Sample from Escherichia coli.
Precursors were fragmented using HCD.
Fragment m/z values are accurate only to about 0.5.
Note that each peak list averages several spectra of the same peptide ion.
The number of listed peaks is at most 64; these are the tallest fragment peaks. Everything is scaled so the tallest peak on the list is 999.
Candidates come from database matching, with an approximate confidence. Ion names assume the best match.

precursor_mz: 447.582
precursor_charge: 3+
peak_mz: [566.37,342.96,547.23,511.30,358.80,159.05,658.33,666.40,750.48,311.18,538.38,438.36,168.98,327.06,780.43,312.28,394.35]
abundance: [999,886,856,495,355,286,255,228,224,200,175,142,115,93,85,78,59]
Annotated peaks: 547.23 is y4, 566.37 is b6, 658.33 is y5-18, 159.05 is imm W
Interpretation: AGKPLVVEAWDR
How sure: tentative, 60%